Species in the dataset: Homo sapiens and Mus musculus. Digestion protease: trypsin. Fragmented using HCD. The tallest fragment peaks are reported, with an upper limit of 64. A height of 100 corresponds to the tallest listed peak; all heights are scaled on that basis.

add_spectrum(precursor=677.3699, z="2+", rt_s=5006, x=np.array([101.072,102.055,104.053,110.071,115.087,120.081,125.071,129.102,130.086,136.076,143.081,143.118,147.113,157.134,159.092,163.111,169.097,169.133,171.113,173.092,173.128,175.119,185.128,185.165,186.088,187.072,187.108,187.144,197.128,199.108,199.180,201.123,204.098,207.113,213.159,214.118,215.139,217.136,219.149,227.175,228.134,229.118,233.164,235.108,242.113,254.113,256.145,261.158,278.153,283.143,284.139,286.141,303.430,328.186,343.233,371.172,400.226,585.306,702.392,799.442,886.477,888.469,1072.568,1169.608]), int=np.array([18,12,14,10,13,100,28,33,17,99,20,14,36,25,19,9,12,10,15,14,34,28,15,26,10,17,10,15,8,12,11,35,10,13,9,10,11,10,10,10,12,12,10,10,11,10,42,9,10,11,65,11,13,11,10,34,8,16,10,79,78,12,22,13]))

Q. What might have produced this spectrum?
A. ALPWSPAQINTR
ID confidence: 99%

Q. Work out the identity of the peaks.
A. 799.442: y7, 886.477: y8, 371.172: internal PWS, 175.119: y1, 157.134: a2, 159.092: immonium W, 101.072: immonium Q, 585.306: y10(2+), 185.128: b2, 1169.608: y10, 702.392: y6, 400.226: y7(2+)

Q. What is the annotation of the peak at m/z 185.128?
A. That's b2 at m/z 185.128, in other words the first 2 residues (AL), charge 1+.